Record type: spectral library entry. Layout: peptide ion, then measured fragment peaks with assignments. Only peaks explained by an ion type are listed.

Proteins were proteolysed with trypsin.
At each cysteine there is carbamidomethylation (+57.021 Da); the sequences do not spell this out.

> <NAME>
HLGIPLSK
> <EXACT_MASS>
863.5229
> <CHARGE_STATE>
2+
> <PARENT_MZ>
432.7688
Masse 70.066 Int. 100 = imm P
Masse 110.072 Int. 70 = imm H
Masse 251.150 Int. 34 = b2
Masse 444.279 Int. 33 = y4
Masse 234.145 Int. 31 = y2
Masse 130.086 Int. 29 = y1-17
Masse 223.155 Int. 28 = a2
Masse 421.256 Int. 27 = b4
Masse 147.113 Int. 27 = y1
Masse 129.102 Int. 25 = y1-18
Masse 86.097 Int. 19 = imm L/I
Masse 84.081 Int. 17 = imm K-17
Masse 393.262 Int. 11 = a4
Masse 518.308 Int. 6 = b5
Masse 216.134 Int. 4 = y2-18
Masse 426.270 Int. 4 = y4-18
Conf.: 98%

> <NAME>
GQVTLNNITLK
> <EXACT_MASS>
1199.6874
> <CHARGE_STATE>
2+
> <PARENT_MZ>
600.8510
Masse 186.087 Int. 100 = b2
Masse 169.061 Int. 61 = b2-17
Masse 916.544 Int. 54 = y8
Masse 86.097 Int. 33 = imm L/I
Masse 702.416 Int. 30 = y6
Masse 187.144 Int. 30 = internal TL-28
Masse 815.499 Int. 22 = y7
Masse 1015.615 Int. 21 = y9
Masse 361.245 Int. 21 = y3
Masse 147.113 Int. 18 = y1
Masse 129.102 Int. 16 = y1-18
Masse 215.139 Int. 15 = internal TL
Masse 285.155 Int. 14 = b3
Masse 201.124 Int. 13 = internal VT
Masse 685.392 Int. 13 = y6-17
Masse 84.045 Int. 12 = imm Q-17
Masse 130.087 Int. 11 = y1-17
Masse 183.113 Int. 11 = internal VT-18
Masse 84.081 Int. 10 = imm K-17
Masse 588.374 Int. 8 = y5
Conf.: 99%

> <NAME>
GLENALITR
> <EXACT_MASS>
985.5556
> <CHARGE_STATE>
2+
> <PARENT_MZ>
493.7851
Masse 143.118 Int. 100 = a2
Masse 86.097 Int. 65 = imm L/I
Masse 389.251 Int. 34 = y3
Masse 502.334 Int. 32 = y4
Masse 687.416 Int. 29 = y6
Masse 171.113 Int. 21 = b2
Masse 276.166 Int. 20 = y2
Masse 573.372 Int. 20 = y5
Masse 175.119 Int. 16 = y1
Masse 84.045 Int. 12 = imm E-18
Masse 102.055 Int. 10 = imm E
Masse 226.082 Int. 8 = internal EN-18
Masse 816.459 Int. 5 = y7
Masse 297.120 Int. 5 = internal ENA-18
Masse 244.093 Int. 4 = internal EN
Masse 259.140 Int. 4 = y2-17
Masse 468.209 Int. 4 = b5-17
Masse 215.139 Int. 4 = internal IT
Masse 243.134 Int. 3 = internal LE
Masse 315.129 Int. 3 = internal ENA
Masse 670.383 Int. 3 = y6-17
Masse 397.173 Int. 2 = b4-17
Masse 158.093 Int. 2 = y1-17
Conf.: 99%

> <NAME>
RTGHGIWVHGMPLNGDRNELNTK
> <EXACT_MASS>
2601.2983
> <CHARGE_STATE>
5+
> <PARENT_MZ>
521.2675
Masse 367.863 Int. 100 = b10^3
Masse 685.856 Int. 99 = y12^2
Masse 551.288 Int. 57 = b10^2
Masse 348.855 Int. 49 = b9^3
Masse 404.716 Int. 31 = b7^2
Masse 226.623 Int. 27 = b4^2
Masse 315.178 Int. 22 = b3
Masse 637.328 Int. 21 = y11^2
Masse 454.249 Int. 21 = b8^2
Masse 509.261 Int. 20 = b5
Masse 580.788 Int. 20 = y10^2
Masse 616.812 Int. 20 = b11^2
Masse 779.884 Int. 19 = y14^2
Masse 677.348 Int. 18 = y12-17^2
Masse 248.161 Int. 18 = y2
Conf.: 99%